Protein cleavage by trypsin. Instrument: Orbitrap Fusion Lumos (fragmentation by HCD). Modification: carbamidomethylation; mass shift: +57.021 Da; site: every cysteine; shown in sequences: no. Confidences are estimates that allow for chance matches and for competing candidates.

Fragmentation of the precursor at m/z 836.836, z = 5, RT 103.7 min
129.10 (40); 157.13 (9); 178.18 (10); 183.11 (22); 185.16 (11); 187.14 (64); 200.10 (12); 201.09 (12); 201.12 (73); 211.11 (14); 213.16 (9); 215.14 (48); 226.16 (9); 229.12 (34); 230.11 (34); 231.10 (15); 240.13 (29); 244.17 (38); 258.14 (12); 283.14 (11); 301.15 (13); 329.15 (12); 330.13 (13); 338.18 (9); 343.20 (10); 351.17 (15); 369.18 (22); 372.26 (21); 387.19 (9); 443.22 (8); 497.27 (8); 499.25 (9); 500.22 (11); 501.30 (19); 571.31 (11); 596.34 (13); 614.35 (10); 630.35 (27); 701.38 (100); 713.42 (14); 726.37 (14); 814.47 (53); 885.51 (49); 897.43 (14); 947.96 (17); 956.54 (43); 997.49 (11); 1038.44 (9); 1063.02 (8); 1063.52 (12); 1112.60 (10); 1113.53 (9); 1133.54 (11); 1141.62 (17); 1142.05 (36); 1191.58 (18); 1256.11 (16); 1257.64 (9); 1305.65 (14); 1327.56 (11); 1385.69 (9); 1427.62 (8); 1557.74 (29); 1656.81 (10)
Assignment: TLVNSVVAQEAVTQIVEVGTM[+15.9949]VTHVGDEN[+0.9840]GQAAIAEEKPK via the M+1 peak
Certainty: fairly confident, 90%
Molecular formula: C178H296N48O65S
Explained intensity: 81%
Cleavages seen: 19 of 39
Assignments: [(244.17, "y2"), (372.26, "y3"), (501.30, "y4"), (630.35, "y5"), (701.38, "y6"), (814.47, "y7"), (885.51, "y8"), (956.54, "y9"), (1141.62, "y11"), (571.31, "y11++"), (1385.69, "y13"), (1557.74, "y15"), (1656.81, "y16"), (897.43, "y17++"), (947.96, "y18++"), (997.49, "y19++"), (215.14, "b2"), (614.35, "b6"), (713.42, "b7"), (1112.60, "b11"), (129.10, "y1-H2O"), (226.16, "y2-H2O"), (497.27, "b5-H2O"), (596.34, "b6-H2O"), (187.14, "a2"), (183.11, "internal VT-H2O"), (185.16, "internal LV-CO"), (200.10, "internal AQ"), (201.09, "internal EA"), (201.12, "internal VT"), (211.11, "internal VE-H2O"), (213.16, "internal LV"), (229.12, "internal VE"), (230.11, "internal TQ"), (240.13, "internal EK-H2O"), (258.14, "internal EK"), (283.14, "internal VNS-H2O"), (301.15, "internal VNS"), (329.15, "internal AQE"), (330.13, "internal AEE"), (338.18, "internal VTH"), (343.20, "internal TQI"), (369.18, "internal EEK-H2O"), (387.19, "internal EEK"), (443.22, "internal IAEE")]